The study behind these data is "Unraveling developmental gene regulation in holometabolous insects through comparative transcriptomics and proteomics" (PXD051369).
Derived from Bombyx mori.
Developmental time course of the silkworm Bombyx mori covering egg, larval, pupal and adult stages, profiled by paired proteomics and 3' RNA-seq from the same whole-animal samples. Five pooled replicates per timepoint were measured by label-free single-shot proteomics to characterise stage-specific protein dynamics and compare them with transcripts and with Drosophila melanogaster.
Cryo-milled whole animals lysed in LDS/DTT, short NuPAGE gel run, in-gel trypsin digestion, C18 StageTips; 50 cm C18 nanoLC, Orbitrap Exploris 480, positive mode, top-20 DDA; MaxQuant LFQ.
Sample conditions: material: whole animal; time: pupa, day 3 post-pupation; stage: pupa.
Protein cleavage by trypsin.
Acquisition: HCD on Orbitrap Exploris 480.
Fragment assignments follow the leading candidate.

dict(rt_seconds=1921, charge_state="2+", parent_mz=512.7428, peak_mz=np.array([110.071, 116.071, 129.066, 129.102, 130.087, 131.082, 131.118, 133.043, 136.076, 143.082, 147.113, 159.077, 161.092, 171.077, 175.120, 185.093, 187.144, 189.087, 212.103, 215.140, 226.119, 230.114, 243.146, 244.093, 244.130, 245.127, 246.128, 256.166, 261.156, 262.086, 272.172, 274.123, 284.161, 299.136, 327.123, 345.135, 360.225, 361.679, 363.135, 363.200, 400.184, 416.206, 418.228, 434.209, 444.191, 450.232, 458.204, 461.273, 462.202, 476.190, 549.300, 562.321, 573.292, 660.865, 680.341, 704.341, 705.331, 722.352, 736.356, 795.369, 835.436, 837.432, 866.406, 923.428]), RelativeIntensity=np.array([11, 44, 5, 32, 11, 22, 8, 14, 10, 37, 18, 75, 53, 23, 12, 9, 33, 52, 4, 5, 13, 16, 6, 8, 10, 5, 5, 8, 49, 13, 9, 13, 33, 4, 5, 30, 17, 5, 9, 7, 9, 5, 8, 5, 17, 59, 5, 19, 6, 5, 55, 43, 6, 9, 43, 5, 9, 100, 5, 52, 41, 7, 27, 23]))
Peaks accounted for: 175.12 y(1); 363.20 y(3); 450.23 y(4); 549.30 y(5); 680.34 y(6); 795.37 y(7); 866.41 y(8); 923.43 y(9); 159.08 b(2); 230.11 b(3); 245.13 y(2)-NH3; 212.10 b(3)-H2O; 131.08 a(2); 244.09 internal GAD
Leading candidate: TGADMVSTSR
Posterior probability: 0.99
Modifications: none | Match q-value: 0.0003 | Species: Bombyx mori | Observed mass: 1023.471 Da